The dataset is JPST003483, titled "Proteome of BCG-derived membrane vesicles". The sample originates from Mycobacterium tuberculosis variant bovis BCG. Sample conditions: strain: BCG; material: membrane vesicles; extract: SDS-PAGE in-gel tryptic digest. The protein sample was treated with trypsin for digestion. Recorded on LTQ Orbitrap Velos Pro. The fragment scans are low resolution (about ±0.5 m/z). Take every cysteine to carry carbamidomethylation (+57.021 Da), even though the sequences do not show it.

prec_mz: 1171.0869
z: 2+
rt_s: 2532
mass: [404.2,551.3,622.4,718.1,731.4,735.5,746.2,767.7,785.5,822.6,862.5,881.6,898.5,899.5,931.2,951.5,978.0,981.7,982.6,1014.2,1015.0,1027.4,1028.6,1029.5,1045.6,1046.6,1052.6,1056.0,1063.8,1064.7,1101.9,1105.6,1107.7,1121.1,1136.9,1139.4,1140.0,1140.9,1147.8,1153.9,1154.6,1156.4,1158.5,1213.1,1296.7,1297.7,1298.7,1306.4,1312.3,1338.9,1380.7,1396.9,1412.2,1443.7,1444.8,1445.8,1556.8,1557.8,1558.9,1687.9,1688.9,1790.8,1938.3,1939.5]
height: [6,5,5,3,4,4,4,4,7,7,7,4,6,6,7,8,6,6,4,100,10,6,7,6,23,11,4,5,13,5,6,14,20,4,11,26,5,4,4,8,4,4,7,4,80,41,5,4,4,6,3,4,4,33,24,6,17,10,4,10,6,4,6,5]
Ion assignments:
ion	m/z
y4	404.2
y5	551.3
y6	622.4
y7	735.5
b7	785.5
y8	822.6
b8-NH3	881.6
b8	898.5
y9	951.5
y18^2	1014.2
b9-H2O	1027.4
b9-NH3	1028.6
b9	1045.6
b9 iso1	1046.6
y10	1052.6
y19^2	1063.8
y12	1296.7
y12 iso1	1297.7
y13	1443.7
y13 iso1	1444.8
y14	1556.8
y14 iso1	1557.8
y15	1687.9
y15 iso1	1688.9
b16	1790.8
Matches:
- TNVPELMIM(ox)PFTESLAFGATR	99%
PTMs: oxidation on M9 | Calculated monoisotopic mass: 2340.1494 Da | Error: +4.2 ppm | Cleavages seen: 13 of 20 | Species: Mycobacterium tuberculosis | Precursor neutral mass: 2340.159 Da | Order not shown by the fragments: T1-N2, P4-L6, P10-F11, G18-R21